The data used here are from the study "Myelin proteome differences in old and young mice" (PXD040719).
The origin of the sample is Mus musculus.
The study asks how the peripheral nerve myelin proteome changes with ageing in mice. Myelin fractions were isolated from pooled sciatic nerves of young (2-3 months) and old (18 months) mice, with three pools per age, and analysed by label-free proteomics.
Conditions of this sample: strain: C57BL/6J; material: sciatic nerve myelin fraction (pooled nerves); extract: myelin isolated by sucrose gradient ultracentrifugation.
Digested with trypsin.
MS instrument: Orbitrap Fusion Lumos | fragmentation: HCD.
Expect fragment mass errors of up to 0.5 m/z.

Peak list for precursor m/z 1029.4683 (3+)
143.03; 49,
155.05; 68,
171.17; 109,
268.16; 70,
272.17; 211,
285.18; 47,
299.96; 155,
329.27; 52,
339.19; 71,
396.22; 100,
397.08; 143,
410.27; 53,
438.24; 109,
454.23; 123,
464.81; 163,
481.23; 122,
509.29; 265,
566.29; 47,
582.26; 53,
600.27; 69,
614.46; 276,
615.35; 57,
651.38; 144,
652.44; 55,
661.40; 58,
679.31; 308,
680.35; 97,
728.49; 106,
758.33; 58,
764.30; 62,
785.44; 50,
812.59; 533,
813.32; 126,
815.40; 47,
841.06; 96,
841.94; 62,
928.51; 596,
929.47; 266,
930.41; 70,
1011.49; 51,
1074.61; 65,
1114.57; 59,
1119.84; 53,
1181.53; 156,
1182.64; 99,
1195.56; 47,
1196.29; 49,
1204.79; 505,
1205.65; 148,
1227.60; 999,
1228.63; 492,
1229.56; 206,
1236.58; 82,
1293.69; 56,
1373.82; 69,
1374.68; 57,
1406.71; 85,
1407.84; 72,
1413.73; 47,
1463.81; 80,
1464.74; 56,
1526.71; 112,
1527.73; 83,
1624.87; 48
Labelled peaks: y2 272.17; y3 329.27; y8 758.33; y9 815.40; y10 928.51; y10++ 464.81; y13 1227.60; y15 1413.73; y16 1526.71; y17++ 812.59; y18++ 841.06; y23++ 1119.84; y25++ 1204.79; y29++ 1373.82; b2 171.17; b5 438.24; b8 679.31; b12 1074.61; b13++ 566.29; b15 1406.71; b16 1463.81; y25-H2O++ 1195.56; b8-H2O 661.40; a5 410.27; a8 651.38; y6 or y13++ 614.46; b8 isotope 680.35; y10 isotope 929.47; y13 isotope 1228.63; b15 isotope 1407.84; b16 isotope 1464.74; y16 isotope 1527.73
Top candidate: GLP(ox)GPP(ox)GAP(ox)GPQGFQGPP(ox)GEP(ox)GEP(ox)GGSGPMGPR
Probability correct: 0.55
Not ruled out: GLPGP(ox)P(ox)GAP(ox)GPQGFQGPP(ox)GEP(ox)GEP(ox)GGSGPMGPR (0.10); GLP(ox)GP(ox)PGAP(ox)GPQGFQGPP(ox)GEP(ox)GEP(ox)GGSGPMGPR (0.05)
The fragments leave the site open.
Observed mass: 3085.383 Da